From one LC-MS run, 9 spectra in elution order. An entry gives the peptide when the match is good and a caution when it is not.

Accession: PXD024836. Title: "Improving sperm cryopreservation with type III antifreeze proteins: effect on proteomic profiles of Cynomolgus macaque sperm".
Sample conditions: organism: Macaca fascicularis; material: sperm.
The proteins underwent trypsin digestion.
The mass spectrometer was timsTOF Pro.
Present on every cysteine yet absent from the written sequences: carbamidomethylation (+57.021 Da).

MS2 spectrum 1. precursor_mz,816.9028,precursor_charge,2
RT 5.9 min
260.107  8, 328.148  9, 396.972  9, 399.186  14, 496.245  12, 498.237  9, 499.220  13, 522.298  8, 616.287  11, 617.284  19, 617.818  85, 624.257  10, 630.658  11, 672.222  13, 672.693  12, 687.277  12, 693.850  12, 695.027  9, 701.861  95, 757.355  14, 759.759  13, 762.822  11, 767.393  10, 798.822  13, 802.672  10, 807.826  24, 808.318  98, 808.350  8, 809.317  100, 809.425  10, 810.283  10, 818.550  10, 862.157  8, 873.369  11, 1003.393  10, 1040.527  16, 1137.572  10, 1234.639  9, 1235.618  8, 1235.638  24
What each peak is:
616.287	y5
1040.527	y10
1137.572	y11 +P
1234.639	y12 +P
617.818	y12++
701.861	y14++ +PA
328.148	b3 +TEP
399.186	b4 +A
522.298	internal-PPAGAK
ID: TEPAPPPAGAKPQEDK, probable
Elemental formula: C71H113N19O25; Backbone bonds with an ion: 6 of 15; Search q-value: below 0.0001; Observed mass: 1631.791 Da

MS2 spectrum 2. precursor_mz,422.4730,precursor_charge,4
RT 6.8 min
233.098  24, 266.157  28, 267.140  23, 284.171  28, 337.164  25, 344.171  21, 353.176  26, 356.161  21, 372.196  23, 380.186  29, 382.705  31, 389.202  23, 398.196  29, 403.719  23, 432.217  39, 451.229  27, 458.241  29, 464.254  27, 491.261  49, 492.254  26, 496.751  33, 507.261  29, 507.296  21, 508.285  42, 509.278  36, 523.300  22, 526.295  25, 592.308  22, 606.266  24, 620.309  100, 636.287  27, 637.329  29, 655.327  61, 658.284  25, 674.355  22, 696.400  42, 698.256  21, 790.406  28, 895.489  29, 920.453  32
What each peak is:
284.171	y2 +HK
526.295	y4 +EL
696.400	y6 +VA
895.489	y8 +AQ
655.327	b7
432.217	b9++ +HA
266.157	y2-H2O
267.140	y2-NH3
508.285	y4-H2O
509.278	y4-NH3
403.719	y7-H2O++
451.229	b5-H2O
637.329	b7-H2O
492.254	internal-PSVHA
620.309	internal-PSVHAQ
ID: DAGKPSVHAQVAELHK, probable
Elemental formula: C73H119N23O23; Backbone bonds with an ion: 6 of 15; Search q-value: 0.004; Observed mass: 1685.863 Da

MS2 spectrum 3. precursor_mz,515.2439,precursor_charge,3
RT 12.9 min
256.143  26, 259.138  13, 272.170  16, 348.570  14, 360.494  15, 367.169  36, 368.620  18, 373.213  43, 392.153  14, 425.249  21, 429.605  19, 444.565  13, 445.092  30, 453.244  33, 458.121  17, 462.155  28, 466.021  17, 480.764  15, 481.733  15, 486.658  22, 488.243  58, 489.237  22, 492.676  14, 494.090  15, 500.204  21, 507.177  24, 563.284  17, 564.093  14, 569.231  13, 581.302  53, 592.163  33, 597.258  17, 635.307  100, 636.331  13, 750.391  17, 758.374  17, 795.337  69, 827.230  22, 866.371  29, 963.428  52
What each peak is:
272.170	y2 +PR
373.213	y3 +T
488.243	y4 +D
635.307	y5 +F
795.337	y6 +C
866.371	y7 +A
963.428	y8 +P
453.244	b4
581.302	b5 +Q
563.284	b5-H2O
425.249	a4
367.169	internal-THQ
ID: TLTHQPACFDTPR, secure
Elemental formula: C66H102N20O21S; Backbone bonds with an ion: 8 of 12; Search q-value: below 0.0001; Observed mass: 1542.710 Da

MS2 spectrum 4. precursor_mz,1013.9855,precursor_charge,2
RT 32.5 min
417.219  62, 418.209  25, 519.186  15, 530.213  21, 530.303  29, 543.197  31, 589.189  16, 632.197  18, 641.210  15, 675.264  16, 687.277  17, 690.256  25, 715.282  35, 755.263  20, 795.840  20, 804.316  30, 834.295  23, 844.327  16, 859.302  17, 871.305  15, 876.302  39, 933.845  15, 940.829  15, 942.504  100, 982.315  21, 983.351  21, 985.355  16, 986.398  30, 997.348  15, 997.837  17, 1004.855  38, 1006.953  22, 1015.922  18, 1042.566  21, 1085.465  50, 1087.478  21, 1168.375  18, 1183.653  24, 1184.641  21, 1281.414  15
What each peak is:
417.219	y4
530.303	y5 +I
942.504	y9
1183.653	y12 +AAV
715.282	b7
844.327	b8 +E
986.398	b10 +AA
1085.465	b11 +V
ID: EGEEAAQEAAVGQNIIGQGR, probable
Elemental formula: C82H135N27O33; Backbone bonds with an ion: 6 of 19; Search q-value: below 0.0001; Observed mass: 2025.956 Da

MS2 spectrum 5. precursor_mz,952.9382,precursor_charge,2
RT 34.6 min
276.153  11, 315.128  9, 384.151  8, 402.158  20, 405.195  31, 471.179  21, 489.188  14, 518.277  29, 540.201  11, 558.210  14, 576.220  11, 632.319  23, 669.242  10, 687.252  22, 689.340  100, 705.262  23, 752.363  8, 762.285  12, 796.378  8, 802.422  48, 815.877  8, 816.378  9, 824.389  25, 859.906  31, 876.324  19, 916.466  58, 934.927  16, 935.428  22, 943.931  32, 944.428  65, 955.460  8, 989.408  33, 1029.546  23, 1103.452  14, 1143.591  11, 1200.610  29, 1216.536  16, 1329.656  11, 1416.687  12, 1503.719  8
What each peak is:
276.153	y2 +EK
405.195	y3 +E
518.277	y4 +L
632.319	y5 +N
689.340	y6 +G
802.422	y7 +L
916.466	y8 +N
1029.546	y9 +L
1143.591	y10 +N
1200.610	y11 +G
1329.656	y12 +E
1416.687	y13 +S
1503.719	y14 +S
752.363	y14++
824.389	y16++ +GS
859.906	y17++ +A
315.128	b4
402.158	b5 +S
489.188	b6 +S
576.220	b7 +S
705.262	b8 +E
762.285	b9 +G
876.324	b10 +N
989.408	b11 +L
1103.452	b12 +N
1216.536	b13 +L
815.877	y16-NH3++
384.151	b5-H2O
471.179	b6-H2O
558.210	b7-H2O
687.252	b8-H2O
943.931	parent-H2O++
944.428	parent-NH3++
816.378	y16-NH3++ 13C
ID: DAAGSSSEGNLNLGNLEEK, secure
Elemental formula: C76H125N23O34; Backbone bonds with an ion: 16 of 18; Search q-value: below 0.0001; Observed mass: 1903.862 Da

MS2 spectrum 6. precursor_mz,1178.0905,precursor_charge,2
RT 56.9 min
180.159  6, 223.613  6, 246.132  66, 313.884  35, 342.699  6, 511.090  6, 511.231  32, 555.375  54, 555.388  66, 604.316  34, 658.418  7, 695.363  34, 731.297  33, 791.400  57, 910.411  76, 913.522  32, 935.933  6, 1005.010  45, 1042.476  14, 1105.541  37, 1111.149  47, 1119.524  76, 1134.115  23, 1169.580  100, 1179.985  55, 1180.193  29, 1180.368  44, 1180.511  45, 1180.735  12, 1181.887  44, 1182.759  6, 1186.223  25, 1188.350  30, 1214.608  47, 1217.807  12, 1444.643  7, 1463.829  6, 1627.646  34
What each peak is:
555.388	y5
913.522	y8 +QET
791.400	b8
1042.476	b10 +NH
1169.580	parent-NH3++
ID: AYITDGGLNHVWDQETPVVLK, uncertain
Observed mass: 2354.166 Da

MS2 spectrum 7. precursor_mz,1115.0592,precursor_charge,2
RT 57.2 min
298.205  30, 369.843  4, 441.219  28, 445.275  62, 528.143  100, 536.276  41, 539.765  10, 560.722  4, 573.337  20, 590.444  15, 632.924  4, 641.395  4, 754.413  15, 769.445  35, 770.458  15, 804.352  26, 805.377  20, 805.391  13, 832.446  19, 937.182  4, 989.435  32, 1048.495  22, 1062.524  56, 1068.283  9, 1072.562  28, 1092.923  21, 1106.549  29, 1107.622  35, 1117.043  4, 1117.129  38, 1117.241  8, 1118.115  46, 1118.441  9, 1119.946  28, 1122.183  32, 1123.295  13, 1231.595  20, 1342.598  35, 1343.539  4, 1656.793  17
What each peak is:
441.219	y3 +EHR
804.352	y6 +TDF
989.435	y8 +GQ
1656.793	y14
298.205	b3 +ALL
445.275	b4 +F
573.337	b5 +Q
769.445	b7 +PV
1342.598	y11-NH3
1106.549	parent-NH3++
ID: ALLFQPVTELQGQTDFEHR, probable
Elemental formula: C100H153N27O31; Backbone bonds with an ion: 7 of 18; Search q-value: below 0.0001; Observed mass: 2228.104 Da

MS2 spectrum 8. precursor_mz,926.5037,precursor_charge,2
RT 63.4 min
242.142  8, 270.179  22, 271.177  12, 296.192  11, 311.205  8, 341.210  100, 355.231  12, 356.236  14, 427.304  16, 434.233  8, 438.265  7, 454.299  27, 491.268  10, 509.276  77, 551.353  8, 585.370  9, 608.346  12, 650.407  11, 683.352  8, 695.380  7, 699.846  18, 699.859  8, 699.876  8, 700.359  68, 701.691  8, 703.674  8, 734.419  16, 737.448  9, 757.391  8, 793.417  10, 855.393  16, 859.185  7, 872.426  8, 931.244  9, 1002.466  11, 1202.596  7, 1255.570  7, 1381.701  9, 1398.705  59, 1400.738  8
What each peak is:
509.276	y4
608.346	y5 +V
695.380	y6 +S
1002.466	y8 +FC
1202.596	y10 +SI
1398.705	y12 +PV
699.859	y12++
270.179	b3 +GLV
341.210	b4 +A
454.299	b5 +I
551.353	b6 +P
737.448	b8 +VS
491.268	y4-H2O
1381.701	y12-NH3
ID: GLVAIPVSIFCSVPHQK, secure
Elemental formula: C85H138N22O22S; Backbone bonds with an ion: 10 of 16; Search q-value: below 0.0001; Observed mass: 1850.993 Da

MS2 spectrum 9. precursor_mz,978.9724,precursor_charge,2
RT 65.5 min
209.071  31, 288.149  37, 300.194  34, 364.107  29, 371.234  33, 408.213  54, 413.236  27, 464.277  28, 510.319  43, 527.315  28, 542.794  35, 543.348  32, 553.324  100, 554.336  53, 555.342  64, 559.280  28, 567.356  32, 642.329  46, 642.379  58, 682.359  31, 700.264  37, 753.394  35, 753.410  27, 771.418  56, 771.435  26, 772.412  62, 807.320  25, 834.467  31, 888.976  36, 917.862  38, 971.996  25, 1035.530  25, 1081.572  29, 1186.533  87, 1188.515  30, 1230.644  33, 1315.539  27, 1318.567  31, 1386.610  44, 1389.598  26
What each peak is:
1186.533	y10
1386.610	y12 +AE
300.194	b3 +SLV
371.234	b4 +A
642.379	b7 +SLA
771.418	b8 +E
553.324	b6-H2O
753.410	b8-H2O
ID: SLVASLAEPDFVM[+15.9949]TDFAK, probable
Elemental formula: C88H137N19O29S; Backbone bonds with an ion: 5 of 17; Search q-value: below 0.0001; Observed mass: 1955.930 Da